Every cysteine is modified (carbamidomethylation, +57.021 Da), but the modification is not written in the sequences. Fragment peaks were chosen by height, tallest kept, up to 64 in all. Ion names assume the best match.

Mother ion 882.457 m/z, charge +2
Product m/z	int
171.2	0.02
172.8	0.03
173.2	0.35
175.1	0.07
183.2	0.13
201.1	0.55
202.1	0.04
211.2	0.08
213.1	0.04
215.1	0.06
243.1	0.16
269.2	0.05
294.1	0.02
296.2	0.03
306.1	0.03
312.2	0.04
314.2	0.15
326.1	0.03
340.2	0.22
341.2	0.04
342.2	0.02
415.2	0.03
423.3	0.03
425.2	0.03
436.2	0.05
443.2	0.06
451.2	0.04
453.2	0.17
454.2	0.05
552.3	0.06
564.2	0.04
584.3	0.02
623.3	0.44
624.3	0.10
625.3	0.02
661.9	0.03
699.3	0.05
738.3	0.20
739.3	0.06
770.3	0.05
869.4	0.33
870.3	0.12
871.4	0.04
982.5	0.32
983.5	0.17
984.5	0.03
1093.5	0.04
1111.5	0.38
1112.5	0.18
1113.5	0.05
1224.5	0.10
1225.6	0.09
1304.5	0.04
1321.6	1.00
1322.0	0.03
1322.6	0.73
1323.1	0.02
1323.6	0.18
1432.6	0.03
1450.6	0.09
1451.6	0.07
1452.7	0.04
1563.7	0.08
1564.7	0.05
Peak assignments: 175.1 = y1 +R, 306.1 = y2 +M, 453.2 = y3 +F, 552.3 = y4 +V, 623.3 = y5 +A, 738.3 = y6 +D, 869.4 = y7 +M, 982.5 = y8 +L, 1111.5 = y9 +E, 1224.5 = y10 +L, 1321.6 = y11 +P, 1450.6 = y12 +E, 1563.7 = y13 +L, 201.1 = b2 +TV, 314.2 = b3 +L, 443.2 = b4 +E, 436.2 = y3-NH3, 1093.5 = y9-H2O, 1304.5 = y11-NH3, 1432.6 = y12-H2O, 183.2 = b2-H2O, 296.2 = b3-H2O, 425.2 = b4-H2O, 173.2 = a2, 415.2 = a4, 454.2 = y3 M+1, 624.3 = y5 M+1, 739.3 = y6 M+1, 870.3 = y7 M+1, 983.5 = y8 M+1, 1112.5 = y9 M+1, 1225.6 = y10 M+1, 1451.6 = y12 M+1, 1564.7 = y13 M+1
Peptide call: TVLEPLELMDAVFMR (firm, 99%)
Modified residues: none; Chemical formula: C79H130N18O23S2; Neutral mass: 1762.899 Da

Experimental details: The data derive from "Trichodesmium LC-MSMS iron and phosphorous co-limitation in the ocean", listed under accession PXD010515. The material is from Trichodesmium erythraeum IMS101. The sample: strain: IMS101. The digesting enzyme was trypsin. MS/MS acquired on Orbitrap Fusion. The fragment scans are low resolution (about ±0.5 m/z).